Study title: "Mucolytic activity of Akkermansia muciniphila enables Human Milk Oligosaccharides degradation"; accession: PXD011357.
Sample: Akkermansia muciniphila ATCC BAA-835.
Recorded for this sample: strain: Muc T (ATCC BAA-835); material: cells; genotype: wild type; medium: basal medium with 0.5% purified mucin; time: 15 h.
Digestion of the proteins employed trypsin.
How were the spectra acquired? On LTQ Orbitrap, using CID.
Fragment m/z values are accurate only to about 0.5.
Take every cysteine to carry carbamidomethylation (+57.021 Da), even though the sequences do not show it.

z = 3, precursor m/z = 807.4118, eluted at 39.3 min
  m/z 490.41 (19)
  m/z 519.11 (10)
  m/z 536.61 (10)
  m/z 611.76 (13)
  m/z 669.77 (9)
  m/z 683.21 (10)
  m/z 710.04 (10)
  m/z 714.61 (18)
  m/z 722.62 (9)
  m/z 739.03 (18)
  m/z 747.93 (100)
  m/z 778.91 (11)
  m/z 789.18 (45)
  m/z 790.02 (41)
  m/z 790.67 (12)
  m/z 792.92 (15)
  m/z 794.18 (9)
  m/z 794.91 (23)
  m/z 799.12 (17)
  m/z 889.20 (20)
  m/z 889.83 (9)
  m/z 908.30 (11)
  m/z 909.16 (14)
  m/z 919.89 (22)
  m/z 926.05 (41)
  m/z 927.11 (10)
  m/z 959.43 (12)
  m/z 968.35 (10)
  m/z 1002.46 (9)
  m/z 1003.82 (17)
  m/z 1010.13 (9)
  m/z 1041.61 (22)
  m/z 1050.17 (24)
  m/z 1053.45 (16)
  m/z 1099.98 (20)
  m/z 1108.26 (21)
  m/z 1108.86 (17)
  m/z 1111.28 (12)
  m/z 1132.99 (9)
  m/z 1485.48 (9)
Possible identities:
#1 NAEVASAGILPFCQDTGTATIVGK (0.60)
#2 something unlisted (0.40)
Fragment ions: y14++ = 747.93; y17++ = 889.83; y19++ = 968.35; y20++ = 1003.82; y21++ = 1053.45; y14-H2O++ = 739.03; b8-NH3 = 683.21